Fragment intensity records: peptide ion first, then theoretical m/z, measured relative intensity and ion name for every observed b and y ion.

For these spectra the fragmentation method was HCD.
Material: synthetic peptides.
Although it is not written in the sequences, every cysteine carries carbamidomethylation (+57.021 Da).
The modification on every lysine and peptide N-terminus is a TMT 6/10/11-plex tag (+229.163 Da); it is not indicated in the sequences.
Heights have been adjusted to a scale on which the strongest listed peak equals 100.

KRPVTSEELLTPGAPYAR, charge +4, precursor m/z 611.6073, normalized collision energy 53
175.119 100 <y1>, 246.156 13 <y2>, 253.640 3 <y4 2+>, 294.218 6 <b1 2+>, 366.195 4 <y7 2+>
372.268 12 <b2 2+>, 376.582 3 <b6 3+>, 409.219 11 <y3>, 419.596 5 <b7 3+>, 462.610 3 <b8 3+>
470.329 4 <b4 2+>, 506.272 47 <y4>, 520.853 7 <b5 2+>, 564.369 11 <b6 2+>, 577.309 12 <y5>
587.428 13 <b1>, 628.890 52 <b7 2+>, 634.331 49 <y6>, 693.411 39 <b8 2+>, 731.383 45 <y7>
743.529 4 <b2>, 832.431 3 <y8>, 1099.633 4 <b16 2+>

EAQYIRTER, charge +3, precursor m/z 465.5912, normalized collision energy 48
175.119 100 <y1>, 203.108 9 <y3 2+>, 281.159 2 <y4 2+>, 304.162 13 <y2>, 337.701 3 <y5 2+>
359.213 94 <b1>, 405.209 36 <y3>, 419.233 4 <y6 2+>, 430.250 93 <b2>, 483.262 5 <y7 2+>
495.782 2 <b6 2+>, 518.780 9 <y8 2+>, 546.306 1 <b7 2+>, 558.308 68 <b3>, 561.310 2 <y4>
721.372 9 <b4>, 834.456 5 <b5>, 1036.553 1 <y8>

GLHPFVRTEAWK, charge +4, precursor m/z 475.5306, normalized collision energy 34
269.171 15 <b3 2+>, 281.681 3 <y2 2+>, 287.192 15 <b1>, 317.697 2 <b4 2+>, 346.213 1 <b7 3+>
376.276 40 <y1>, 391.232 2 <b5 2+>, 400.276 100 <b2>, 422.910 3 <b9 3+>, 440.766 2 <b6 2+>
446.589 1 <b10 3+>, 454.929 64 <y9 3+>, 510.295 6 <y6 2+>, 537.335 65 <b3>, 559.830 55 <y7 2+>
562.355 17 <y2>, 633.364 99 <y8 2+>, 633.861 73 <b9 2+>, 669.380 4 <b10 2+>, 681.890 91 <y9 2+>
762.435 2 <y4>, 863.482 3 <y5>

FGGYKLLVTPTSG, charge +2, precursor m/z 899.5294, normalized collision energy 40
163.071 4 <y2>, 264.119 9 <y3>, 361.172 19 <y4>, 377.239 16 <b1>, 434.260 7 <b2>
462.219 6 <y5>, 491.282 9 <b3>, 562.847 93 <b6 2+>, 619.389 100 <b7 2+>, 654.345 12 <b4>
668.923 36 <b8 2+>, 719.447 13 <b9 2+>, 818.497 1 <b11 2+>, 1011.603 17 <b5>, 1124.687 17 <b6>
1237.771 12 <b7>, 1336.839 4 <b8>, 1437.887 1 <b9>